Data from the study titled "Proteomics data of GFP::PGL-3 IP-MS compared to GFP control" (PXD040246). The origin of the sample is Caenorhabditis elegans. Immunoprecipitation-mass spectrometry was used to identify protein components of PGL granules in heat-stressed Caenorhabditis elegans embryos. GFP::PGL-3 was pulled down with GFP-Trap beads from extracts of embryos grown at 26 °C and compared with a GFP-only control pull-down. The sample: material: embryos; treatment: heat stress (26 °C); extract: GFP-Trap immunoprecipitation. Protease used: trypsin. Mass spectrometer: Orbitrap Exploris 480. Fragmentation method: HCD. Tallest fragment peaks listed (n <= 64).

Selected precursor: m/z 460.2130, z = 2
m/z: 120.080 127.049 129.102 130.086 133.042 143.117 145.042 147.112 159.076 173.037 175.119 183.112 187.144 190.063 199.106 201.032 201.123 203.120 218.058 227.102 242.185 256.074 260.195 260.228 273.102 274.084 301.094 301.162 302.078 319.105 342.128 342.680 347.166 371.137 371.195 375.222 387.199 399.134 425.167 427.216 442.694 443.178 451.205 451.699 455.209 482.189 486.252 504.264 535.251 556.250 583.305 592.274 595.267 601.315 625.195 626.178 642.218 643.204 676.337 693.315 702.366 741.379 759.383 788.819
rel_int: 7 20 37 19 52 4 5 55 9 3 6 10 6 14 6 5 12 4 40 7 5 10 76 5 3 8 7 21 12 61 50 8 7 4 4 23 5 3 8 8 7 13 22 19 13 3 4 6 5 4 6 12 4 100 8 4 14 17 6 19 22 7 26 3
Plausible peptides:
  C(cam)GTPEDLK 99%
Elemental formula: C37H62N10O15S | Precursor error: -0.3 ppm | Cleavages seen: 7 of 7 | Source protein: 1,4-alpha-glucan branching enzyme (CELE_T04A8.7, Q22137) | Position in protein: 244-251 | Taxon: Caenorhabditis elegans | Precursor neutral mass: 918.411 Da
Marked peaks: y1-18 at 129.10, y1-17 at 130.09, a1 at 133.04, y1 at 147.11, int. GT at 159.08, a2 at 190.06, int. TP at 199.11, b2 at 218.06, int. PE at 227.10, y2-18 at 242.19, y2 at 260.20, b3-18 at 301.09, y5^2+ at 301.16, b3 at 319.11, int. PED at 342.13, y6-18^2+ at 342.68, y7-18^2+ at 371.20, y3 at 375.22, int. TPED at 443.18, precursor-18^2+ at 451.21, precursor-17^2+ at 451.70, int. PEDL at 455.21, y4-18 at 486.25, y4 at 504.26, y5-18 at 583.31, y5 at 601.32, b6-18 at 642.22, y6 at 702.37, y7-18 at 741.38, y7 at 759.38